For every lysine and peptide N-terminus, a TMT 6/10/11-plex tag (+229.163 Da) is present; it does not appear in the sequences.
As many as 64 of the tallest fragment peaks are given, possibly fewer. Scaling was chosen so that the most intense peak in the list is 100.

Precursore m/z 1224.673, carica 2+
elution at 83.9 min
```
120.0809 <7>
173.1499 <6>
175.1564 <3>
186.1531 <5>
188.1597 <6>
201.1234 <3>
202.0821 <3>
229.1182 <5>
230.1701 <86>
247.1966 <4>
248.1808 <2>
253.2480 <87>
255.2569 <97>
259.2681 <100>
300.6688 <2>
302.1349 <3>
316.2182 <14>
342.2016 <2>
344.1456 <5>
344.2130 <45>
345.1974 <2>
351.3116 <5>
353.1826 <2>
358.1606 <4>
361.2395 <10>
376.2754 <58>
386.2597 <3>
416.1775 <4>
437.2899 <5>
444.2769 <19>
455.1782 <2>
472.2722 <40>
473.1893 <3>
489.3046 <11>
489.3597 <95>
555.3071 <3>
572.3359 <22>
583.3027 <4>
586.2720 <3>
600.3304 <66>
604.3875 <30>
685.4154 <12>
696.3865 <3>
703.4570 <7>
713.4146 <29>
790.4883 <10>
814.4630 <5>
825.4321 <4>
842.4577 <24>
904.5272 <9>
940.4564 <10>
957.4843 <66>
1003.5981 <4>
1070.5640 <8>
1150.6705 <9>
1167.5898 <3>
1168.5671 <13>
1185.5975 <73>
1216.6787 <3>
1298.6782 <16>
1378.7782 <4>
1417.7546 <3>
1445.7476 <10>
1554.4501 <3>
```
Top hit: NQQLQ(deam)DLDLFVNSVDLK, 50% or NQQLQ(deam)DLDIFVNSVDIK, 50%
Observed mass: 2447.331 Da
Interpreted peaks, taking the likeliest candidate: 376.2754 -> y1, 489.3597 -> y2, 604.3875 -> y3, 703.4570 -> y4, 790.4883 -> y5, 904.5272 -> y6, 1003.5981 -> y7, 1150.6705 -> y8, 1378.7782 -> y10, 344.2130 -> b1, 472.2722 -> b2, 600.3304 -> b3, 713.4146 -> b4, 842.4577 -> b5, 957.4843 -> b6, 1070.5640 -> b7, 1185.5975 -> b8, 1298.6782 -> b9, 1445.7476 -> b10, 583.3027 -> b3-NH3, 696.3865 -> b4-NH3, 825.4321 -> b5-NH3, 940.4564 -> b6-NH3, 1167.5898 -> b8-H2O, 1168.5671 -> b8-NH3, 316.2182 -> a1, 444.2769 -> a2, 572.3359 -> a3, 685.4154 -> a4, 814.4630 -> a5, 1417.7546 -> a10, 201.1234 -> int. DL-CO, 202.0821 -> int. NS, 229.1182 -> int. DL, 302.1349 -> int. SVD, 342.2016 -> int. LDL, 344.1456 -> int. DLD, 358.1606 -> int. LQ(deam)D, 416.1775 -> int. NSVD, 473.1893 -> int. Q(deam)DLD, 120.0809 -> imm(F), 230.1701 -> intact tag

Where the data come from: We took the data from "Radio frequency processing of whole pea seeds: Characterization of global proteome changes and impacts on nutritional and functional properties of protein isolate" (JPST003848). The biological material was derived from Lathyrus oleraceus subsp. oleraceus. The sample: material: seed protein isolate. Proteins were subjected to digestion with trypsin. Run on Q Exactive.